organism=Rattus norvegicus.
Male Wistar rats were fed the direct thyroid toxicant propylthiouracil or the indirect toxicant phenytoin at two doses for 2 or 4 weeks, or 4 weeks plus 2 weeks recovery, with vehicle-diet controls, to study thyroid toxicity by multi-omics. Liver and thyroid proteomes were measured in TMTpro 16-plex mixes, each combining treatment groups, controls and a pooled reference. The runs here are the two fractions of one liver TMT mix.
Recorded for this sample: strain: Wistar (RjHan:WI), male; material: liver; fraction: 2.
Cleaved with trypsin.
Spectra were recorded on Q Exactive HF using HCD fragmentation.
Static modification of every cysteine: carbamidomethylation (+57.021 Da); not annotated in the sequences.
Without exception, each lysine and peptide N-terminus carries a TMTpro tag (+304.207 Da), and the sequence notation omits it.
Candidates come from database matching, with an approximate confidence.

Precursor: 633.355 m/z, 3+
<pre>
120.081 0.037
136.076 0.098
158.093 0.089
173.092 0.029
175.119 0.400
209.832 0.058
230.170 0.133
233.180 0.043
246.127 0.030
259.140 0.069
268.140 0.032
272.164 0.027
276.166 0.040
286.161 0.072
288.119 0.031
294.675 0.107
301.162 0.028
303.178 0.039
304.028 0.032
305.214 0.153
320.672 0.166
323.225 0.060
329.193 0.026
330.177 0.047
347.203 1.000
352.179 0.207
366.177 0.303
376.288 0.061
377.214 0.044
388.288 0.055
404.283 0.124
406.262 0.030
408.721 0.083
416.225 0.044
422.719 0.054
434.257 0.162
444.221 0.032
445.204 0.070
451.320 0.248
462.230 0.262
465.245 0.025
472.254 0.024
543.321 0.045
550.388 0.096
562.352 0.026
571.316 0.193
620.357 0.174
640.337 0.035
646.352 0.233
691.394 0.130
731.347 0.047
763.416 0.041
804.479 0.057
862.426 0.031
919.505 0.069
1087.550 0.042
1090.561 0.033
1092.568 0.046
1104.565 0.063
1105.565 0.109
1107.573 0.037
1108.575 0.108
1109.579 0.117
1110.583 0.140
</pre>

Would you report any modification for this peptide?
No, none to report.

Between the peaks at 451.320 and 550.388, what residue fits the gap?
It works out to 99.068, which fits valine (V) (residue mass 99.068).

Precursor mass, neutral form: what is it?
Using (m/z − 1.00728) × 3, the mass is 1897.043 Da.

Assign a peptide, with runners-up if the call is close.
EHCIVNYQVK
How sure: 99%

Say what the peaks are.
366.177  b3++
451.320  y1+
571.316  b2+
434.257  b1+
305.214  intact tag
136.076  imm(Y)
550.388  y2+
286.161  b2++
422.719  b4++
731.347  b3+
543.321  a2+
406.262  a1+
472.254  b5++

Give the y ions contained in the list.
y1 and y2.

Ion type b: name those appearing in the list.
b1, b2, b3, b4 and b5.

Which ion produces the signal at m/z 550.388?
Peak at m/z 550.388, assigned y2+: the last 2 residues (VK), charge 1+.

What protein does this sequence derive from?
Carboxymethylenebutenolidase homolog (Cmbl, Q7TP52), residues 196 to 205.